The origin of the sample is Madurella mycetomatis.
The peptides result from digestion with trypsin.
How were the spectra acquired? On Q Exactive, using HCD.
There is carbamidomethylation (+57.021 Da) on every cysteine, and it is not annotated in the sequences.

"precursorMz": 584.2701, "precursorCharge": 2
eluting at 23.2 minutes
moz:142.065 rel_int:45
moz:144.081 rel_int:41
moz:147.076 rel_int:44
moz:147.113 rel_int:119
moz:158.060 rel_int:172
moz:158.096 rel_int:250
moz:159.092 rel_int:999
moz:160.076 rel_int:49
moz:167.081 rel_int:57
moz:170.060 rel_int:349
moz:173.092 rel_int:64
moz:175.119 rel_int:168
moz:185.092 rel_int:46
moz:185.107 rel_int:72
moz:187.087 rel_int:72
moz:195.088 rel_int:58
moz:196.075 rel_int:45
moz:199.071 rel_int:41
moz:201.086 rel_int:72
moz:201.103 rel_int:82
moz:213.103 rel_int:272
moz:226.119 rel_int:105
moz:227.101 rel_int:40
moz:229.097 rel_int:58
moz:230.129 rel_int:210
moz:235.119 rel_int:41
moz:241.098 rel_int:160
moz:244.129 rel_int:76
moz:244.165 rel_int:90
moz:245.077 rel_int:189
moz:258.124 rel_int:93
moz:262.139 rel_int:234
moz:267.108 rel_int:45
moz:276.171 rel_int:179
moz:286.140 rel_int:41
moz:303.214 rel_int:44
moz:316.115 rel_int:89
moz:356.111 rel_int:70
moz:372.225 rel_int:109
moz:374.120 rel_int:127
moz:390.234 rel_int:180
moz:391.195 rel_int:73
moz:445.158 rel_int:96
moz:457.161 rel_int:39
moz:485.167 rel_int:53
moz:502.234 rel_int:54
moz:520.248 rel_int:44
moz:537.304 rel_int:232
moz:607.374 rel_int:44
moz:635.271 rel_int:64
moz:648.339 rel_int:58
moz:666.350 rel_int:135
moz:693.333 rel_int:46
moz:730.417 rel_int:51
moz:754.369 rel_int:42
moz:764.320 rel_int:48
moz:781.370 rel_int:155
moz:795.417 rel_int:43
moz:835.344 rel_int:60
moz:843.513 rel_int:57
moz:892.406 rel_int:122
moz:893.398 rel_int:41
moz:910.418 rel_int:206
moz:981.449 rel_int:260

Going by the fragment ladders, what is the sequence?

The neutral mass is 1166.526 Da for the 2+ precursor at m/z 584.2701.

For the y series, read from the C-terminus and start from water plus a proton (19.018):
y1 147.113: +128.095 = K
y2 262.139: +115.026 = D
y3 390.234: +128.095 = K
y4 537.304: +147.070 = F
y5 666.350: +129.046 = E
y6 781.370: +115.020 = D
y7 910.418: +129.048 = E
y8 981.449: +71.031 = A
Going from the last y ion to the whole peptide (MH+): 186.08 = W

The matched peptide reads WAEDEFKDK and has a calculated mass of 1166.524 Da.

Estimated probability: 0.99
Fragment annotation: [(147.11, "y1"), (159.09, "imm(W)"), (173.09, "int AE-CO"), (201.09, "int AE"), (230.13, "a2"), (244.13, "y2-H2O"), (245.08, "int ED"), (258.12, "b2"), (262.14, "y2"), (276.17, "int FK"), (316.12, "int AED"), (356.11, "int EDE-H2O"), (372.23, "y3-H2O"), (374.12, "int EDE"), (390.23, "y3"), (391.20, "y6++"), (445.16, "int AEDE"), (537.30, "y4"), (648.34, "y5-H2O"), (666.35, "y5"), (781.37, "y6"), (892.41, "y7-H2O"), (893.40, "y7-NH3"), (910.42, "y7"), (981.45, "y8")]